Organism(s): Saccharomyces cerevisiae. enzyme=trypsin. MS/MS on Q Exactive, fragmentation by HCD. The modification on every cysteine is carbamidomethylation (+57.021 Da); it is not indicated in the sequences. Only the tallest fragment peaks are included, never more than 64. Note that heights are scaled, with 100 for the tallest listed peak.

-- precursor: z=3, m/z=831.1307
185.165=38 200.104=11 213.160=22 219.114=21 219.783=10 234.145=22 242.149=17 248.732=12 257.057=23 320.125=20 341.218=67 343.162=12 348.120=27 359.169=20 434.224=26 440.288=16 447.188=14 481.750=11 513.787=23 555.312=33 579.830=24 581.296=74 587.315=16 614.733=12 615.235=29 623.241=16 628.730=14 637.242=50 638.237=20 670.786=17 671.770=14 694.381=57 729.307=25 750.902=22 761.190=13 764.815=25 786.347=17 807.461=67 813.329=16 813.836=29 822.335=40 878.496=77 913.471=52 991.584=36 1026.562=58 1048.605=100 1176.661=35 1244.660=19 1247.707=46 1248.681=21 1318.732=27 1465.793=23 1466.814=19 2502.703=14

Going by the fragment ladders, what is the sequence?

Precursor m/z = 831.1307, charge = 3+, neutral mass = 2490.370 Da.

y-ion ladder, read starting at the C-terminus, from H2O plus a proton (19.018):
y2 234.145: +215.127 = possibly K + S (order not shown)
y4 434.224: +200.079 = possibly A + E (order not shown)
y5 581.296: +147.072 = F
y6 694.381: +113.085 = L/I
y7 807.461: +113.080 = L/I
y8 878.496: +71.035 = A
y9 991.584: +113.088 = L/I
y10 1048.605: +57.021 = G
y11 1176.661: +128.056 = Q
y12 1247.707: +71.046 = A
y13 1318.732: +71.025 = A
y14 1465.793: +147.061 = F
Last y -> MH+ (whole peptide): 1025.58 = a stretch of undetermined residues

b-ion ladder, read starting at the N-terminus, from a single proton (1.007):
b2 213.160: +212.153 = possibly L/I + V (order not shown)
b3 341.218: +128.058 = Q
b4 440.288: +99.070 = V
b5 555.312: +115.024 = D
b? 913.471: +358.159 = a stretch of undetermined residues
b? 1026.562: +113.091 = L/I
b? 1244.660: +218.098 = possibly A + F (order not shown)

Reading, N- to C-terminus: {212.153}QVD{358.159}LFAAQGLALLF{200.079}{215.127} (unresolved stretches are given as masses). Any L could be I.

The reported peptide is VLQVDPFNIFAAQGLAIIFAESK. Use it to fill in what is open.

VL weighs 212.152, for the gap of 212.153.
PFN weighs 358.164, for the gap of 358.159.
AE weighs 200.080, for the gap of 200.079.
SK weighs 215.127, for the gap of 215.127.
Total: 2490.352 Da calculated, 2490.370 Da from the precursor.

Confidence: 0.90
Identified fragments: 185.165 [a2], 200.104 [internal AQ], 213.160 [b2], 219.114 [internal FA], 234.145 [y2], 242.149 [internal LQ], 341.218 [b3], 343.162 [internal QVD], 359.169 [internal PFN], 434.224 [y4], 440.288 [b4], 555.312 [b5], 579.830 [y11-18^2], 581.296 [y5], 694.381 [y6], 807.461 [y7], 878.496 [y8], 913.471 [b8], 991.584 [y9], 1026.562 [b9], 1048.605 [y10], 1176.661 [y11], 1244.660 [b11], 1247.707 [y12], 1318.732 [y13], 1465.793 [y14]